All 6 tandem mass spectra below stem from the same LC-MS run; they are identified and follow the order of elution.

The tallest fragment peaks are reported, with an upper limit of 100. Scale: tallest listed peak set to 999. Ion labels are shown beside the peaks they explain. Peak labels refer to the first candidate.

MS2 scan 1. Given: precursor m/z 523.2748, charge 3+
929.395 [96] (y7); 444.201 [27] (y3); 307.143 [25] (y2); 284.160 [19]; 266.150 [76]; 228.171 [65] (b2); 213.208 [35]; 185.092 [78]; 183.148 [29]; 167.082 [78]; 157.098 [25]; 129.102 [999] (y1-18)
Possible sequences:
1) VKPSVKPIC(+57.02)DHC(+57.02)K | good
Calculated mass: 1566.8011 Da
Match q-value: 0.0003

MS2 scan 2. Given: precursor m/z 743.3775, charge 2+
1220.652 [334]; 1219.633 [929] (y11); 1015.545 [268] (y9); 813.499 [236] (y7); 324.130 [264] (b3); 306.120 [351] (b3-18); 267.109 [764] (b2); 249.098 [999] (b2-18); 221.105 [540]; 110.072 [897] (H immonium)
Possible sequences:
1) EHGFSDVQIGQLR | good
Calculated mass: 1484.7372 Da
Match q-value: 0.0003

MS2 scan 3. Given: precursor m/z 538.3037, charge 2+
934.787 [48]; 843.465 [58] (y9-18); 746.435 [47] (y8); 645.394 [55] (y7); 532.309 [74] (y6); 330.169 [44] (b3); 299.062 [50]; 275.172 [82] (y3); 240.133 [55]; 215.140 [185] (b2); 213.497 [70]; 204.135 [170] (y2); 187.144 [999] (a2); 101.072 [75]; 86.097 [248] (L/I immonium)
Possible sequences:
1) TLDTLGSLAGK | firm
Calculated mass: 1074.5921 Da
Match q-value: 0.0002

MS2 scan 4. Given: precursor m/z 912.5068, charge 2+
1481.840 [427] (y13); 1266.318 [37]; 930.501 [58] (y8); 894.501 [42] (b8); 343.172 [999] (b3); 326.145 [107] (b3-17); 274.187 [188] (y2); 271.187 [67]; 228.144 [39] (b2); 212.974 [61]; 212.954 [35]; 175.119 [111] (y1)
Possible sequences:
1) RADPVILEPLMSVEVR | good
Calculated mass: 1822.9975 Da
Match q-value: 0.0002

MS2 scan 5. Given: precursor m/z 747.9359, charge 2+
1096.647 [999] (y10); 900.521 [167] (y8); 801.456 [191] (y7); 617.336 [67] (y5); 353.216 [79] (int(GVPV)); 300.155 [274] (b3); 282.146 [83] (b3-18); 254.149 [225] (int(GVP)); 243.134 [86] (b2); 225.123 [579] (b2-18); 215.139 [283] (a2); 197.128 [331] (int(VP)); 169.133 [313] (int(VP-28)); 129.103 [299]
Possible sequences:
1) ELGVPVVALSQLNR | good
Calculated mass: 1493.8566 Da
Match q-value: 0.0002

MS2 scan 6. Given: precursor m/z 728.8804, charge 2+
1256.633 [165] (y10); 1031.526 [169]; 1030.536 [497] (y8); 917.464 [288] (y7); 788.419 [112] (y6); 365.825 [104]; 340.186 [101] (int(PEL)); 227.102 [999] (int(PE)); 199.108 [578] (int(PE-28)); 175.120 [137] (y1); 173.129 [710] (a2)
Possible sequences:
1) TVPELEELLEER | good
Calculated mass: 1455.7457 Da
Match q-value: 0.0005

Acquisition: The biological source of the sample is Microbacterium sp. LEw-1055. Sample details: strain: Viu22. Enzymatic digestion was performed using trypsin. Instrument: Q Exactive HF.